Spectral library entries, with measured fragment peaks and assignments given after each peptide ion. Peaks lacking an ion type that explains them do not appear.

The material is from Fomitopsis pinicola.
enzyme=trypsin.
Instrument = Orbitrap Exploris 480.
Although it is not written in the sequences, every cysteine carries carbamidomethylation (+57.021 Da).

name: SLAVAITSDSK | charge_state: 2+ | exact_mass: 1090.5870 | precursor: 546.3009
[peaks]
129.102(33.8) = y(1)-H2O
147.113(37.9) = y(1)
173.129(100.0) = a(2)
201.123(73.1) = b(2)
234.144(24.5) = y(2)
272.161(35.5) = b(3)
537.252(28.8) = y(5)
650.343(14.5) = y(6)
721.375(41.3) = y(7)
820.434(15.4) = y(8)
891.478(23.5) = y(9)
$$$$
Confidence: 0.99

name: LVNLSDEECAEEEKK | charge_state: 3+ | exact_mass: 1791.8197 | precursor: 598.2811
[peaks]
129.102(45.1) = y(1)-H2O
147.113(17.9) = y(1)
185.165(100.0) = a(2)
213.159(24.5) = b(2)
275.208(12.1) = y(2)
327.204(16.5) = b(3)
677.279(18.8) = y(11)++
790.842(13.4) = y(13)++
893.397(18.2) = y(7)
1022.462(12.1) = y(8)
1151.473(16.7) = y(9)
1266.537(10.7) = y(10)
1353.534(39.2) = y(11)
$$$$
Confidence: 0.99

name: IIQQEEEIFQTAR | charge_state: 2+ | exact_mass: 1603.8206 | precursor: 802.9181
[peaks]
175.119(25.2) = y(1)
199.180(95.8) = a(2)
227.175(50.5) = b(2)
242.150(13.2) = IQ internal
257.124(30.0) = QQ internal
347.203(25.6) = y(3)
355.233(24.3) = b(3)
622.331(68.0) = y(5)
680.829(45.1) = y(11)-H2O++
681.334(47.7) = y(11)-H2O++ iso1
735.420(49.2) = y(6)
864.462(59.3) = y(7)
993.498(94.3) = y(8)
1122.540(100.0) = y(9)
1233.584(40.9) = y(10)-NH3
1250.594(83.0) = y(10)
1361.622(25.0) = y(11)-NH3
1362.631(26.6) = y(11)-NH3 iso1
1378.657(47.8) = y(11)
$$$$
Confidence: 0.99